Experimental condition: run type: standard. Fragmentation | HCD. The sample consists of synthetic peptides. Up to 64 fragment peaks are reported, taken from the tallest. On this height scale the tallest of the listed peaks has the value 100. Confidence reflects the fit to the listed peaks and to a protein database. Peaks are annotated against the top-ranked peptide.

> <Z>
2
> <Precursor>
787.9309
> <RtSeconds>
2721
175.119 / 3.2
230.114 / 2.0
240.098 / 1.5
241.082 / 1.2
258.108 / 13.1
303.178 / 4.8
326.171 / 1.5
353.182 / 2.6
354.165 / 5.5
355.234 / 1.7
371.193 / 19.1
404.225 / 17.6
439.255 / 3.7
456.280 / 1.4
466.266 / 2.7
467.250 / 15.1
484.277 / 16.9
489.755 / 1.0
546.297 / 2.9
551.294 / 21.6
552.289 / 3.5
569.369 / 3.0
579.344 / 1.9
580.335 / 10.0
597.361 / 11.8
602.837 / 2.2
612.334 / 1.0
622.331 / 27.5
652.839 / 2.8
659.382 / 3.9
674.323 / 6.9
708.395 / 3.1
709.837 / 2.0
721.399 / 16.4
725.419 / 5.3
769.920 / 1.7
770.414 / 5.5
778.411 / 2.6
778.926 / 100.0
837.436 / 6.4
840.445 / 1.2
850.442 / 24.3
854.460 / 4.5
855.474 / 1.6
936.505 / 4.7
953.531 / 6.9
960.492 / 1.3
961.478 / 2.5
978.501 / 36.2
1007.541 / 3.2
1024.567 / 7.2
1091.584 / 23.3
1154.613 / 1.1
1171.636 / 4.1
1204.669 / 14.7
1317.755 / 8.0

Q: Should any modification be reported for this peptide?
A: No, nothing to report.

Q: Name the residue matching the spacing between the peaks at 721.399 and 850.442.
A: The two peaks differ by 129.043; this matches glutamate (E), residue mass 129.043.

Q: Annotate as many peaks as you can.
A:
175.119 y_1
230.114 a_2
240.098 b_2-H2O
241.082 b_2-NH3
258.108 b_2
303.178 y_2
353.182 b_3-H2O
354.165 b_3-NH3
355.234 int(LLQ)
371.193 b_3
404.225 y_3
456.280 a_4
466.266 b_4-H2O
467.250 b_4-NH3
484.277 b_4
489.755 y_8^2+
546.297 y_9^2+
551.294 y_4
569.369 a_5
580.335 b_5-NH3
597.361 b_5
602.837 y_10^2+
622.331 y_5
659.382 y_11^2+
708.395 b_6-NH3
721.399 y_6
725.419 b_6
778.926 p-H2O^2+
837.436 b_7-NH3
850.442 y_7
854.460 b_7
936.505 b_8-NH3
953.531 b_8
960.492 y_8-H2O
961.478 y_8-NH3
978.501 y_8
1007.541 b_9-NH3
1024.567 b_9
1091.584 y_9
1154.613 b_10-NH3
1171.636 b_10
1204.669 y_10
1317.755 y_11

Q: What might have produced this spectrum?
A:
1) QEILLQEVAFTQR 0.99

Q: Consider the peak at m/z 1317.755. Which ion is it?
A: m/z 1317.755 is labelled y_11, which refers to the last 11 residues (ILLQEVAFTQR), charge 1+.

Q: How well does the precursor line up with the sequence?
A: We calculate m/z 787.9305, so the error is +0.5 ppm.

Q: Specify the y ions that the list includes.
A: y1, y2, y3, y4, y5, y6, y7, y8, y9, y10 and y11.